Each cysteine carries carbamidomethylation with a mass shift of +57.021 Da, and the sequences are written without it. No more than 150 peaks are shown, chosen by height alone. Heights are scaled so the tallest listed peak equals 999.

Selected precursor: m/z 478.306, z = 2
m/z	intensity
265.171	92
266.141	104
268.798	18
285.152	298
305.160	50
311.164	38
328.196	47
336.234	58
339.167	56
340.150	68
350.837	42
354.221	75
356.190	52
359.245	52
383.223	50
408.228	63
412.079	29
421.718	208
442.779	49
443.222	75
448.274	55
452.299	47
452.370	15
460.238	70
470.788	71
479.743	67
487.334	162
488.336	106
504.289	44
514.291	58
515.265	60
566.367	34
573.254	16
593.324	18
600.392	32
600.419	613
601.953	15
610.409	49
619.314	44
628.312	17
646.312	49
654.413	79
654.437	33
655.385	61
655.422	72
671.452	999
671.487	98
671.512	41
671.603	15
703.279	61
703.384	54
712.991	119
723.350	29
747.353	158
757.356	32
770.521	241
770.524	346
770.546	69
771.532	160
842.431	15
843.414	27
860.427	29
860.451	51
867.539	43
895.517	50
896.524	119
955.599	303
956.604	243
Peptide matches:
  ANVALALKR [confident, 99%]
Modifications: none
Molecular formula: C42H78N14O11
Monoisotopic mass: 954.5974 Da
Source protein: UTP--glucose-1-phosphate uridylyltransferase (CCNA_03752, A0A0H3CCD6)
Species: Caulobacter vibrioides
Precursor neutral mass: 954.597 Da
Order taken from the database: A6-R9
What each peak is: {"487.334": "y4", "600.419": "y5", "671.452": "y6", "336.234": "y6^2", "770.524": "y7", "442.779": "y8^2", "285.152": "b3", "356.190": "b4", "654.437": "y6-17", "867.539": "y8-17", "339.167": "b4-17", "328.196": "a4", "955.599": "prec", "488.336": "y4 13C", "771.532": "y7 13C", "956.604": "prec 13C"}

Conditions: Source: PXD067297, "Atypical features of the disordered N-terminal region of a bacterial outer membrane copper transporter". The sample derives from Caulobacter vibrioides NA1000. Conditions of this sample: strain: NA1000; medium: PYE. The proteins had been digested by trypsin. MS instrument: timsTOF Pro.